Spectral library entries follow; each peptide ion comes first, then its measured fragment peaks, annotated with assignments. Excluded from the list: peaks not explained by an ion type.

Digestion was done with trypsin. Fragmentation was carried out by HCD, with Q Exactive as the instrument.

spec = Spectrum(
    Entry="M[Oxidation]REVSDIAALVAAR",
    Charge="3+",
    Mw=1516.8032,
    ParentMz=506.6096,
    data=[
    (115.09, 8.3, "int(AA-CO)"),
    (143.08, 6.0, "int(AA)"),
    (157.13, 18.7, "int(IA-CO)"),
    (158.09, 8.8, "y(1)-NH3"),
    (171.11, 4.4, "int(VA)"),
    (175.12, 36.8, "y(1)"),
    (185.13, 10.5, "int(IA)"),
    (185.16, 31.3, "int(LV-CO)"),
    (203.07, 4.8, "int(SD)"),
    (213.16, 11.3, "int(LV)"),
    (229.13, 8.4, "y(2)-NH3"),
    (246.16, 11.7, "y(2)"),
    (256.17, 4.9, "int(IAA)"),
    (284.20, 5.2, "int(ALV)"),
    (300.17, 7.9, "y(3)-NH3"),
    (317.19, 47.5, "y(3)"),
    (367.66, 16.9, "b(6)++"),
    (399.23, 4.3, "y(4)-NH3"),
    (416.26, 80.0, "y(4)"),
    (424.20, 13.6, "b(7)++"),
    (459.72, 14.3, "b(8)++"),
    (529.35, 53.4, "y(5)"),
    (532.25, 4.5, "b(4)"),
    (600.38, 59.0, "y(6)"),
    (670.32, 25.8, "b(6)-CH4SO"),
    (671.42, 42.0, "y(7)"),
    (734.31, 100.0, "b(6)"),
    (783.40, 10.6, "b(7)-CH4SO"),
    (847.40, 27.3, "b(7)"),
    (918.44, 13.1, "b(8)"),
    (925.47, 6.2, "b(9)-CH4SO"),
    (989.47, 16.1, "b(9)")
]
)
Posterior probability: 99%